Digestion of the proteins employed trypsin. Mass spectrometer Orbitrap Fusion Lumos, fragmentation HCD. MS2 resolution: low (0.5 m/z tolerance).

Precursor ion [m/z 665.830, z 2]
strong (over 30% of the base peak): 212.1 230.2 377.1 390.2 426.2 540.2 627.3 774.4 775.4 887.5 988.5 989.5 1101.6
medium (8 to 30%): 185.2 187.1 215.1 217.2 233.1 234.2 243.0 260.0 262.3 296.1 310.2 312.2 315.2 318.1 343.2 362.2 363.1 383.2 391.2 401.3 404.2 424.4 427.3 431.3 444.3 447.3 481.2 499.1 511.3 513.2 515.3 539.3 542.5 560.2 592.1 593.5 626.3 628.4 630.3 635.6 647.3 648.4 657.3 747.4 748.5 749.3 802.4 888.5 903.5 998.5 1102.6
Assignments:
988.5 y8
774.4 y6
212.1 b2-18
887.5 y7
627.3 y5
426.2 b4-18
989.5 y8 isotope
1101.6 y9
230.2 b2
377.1 y3
540.2 y4
775.4 y6 isotope
343.2 b3
888.5 y7 isotope
628.4 y5 isotope
1102.6 y9 isotope
262.3 y2
444.3 b4
539.3 b5-18
427.3 b4-18 isotope
Peptide candidates:
1) (carb)-SVLTLFSYDDK (70%)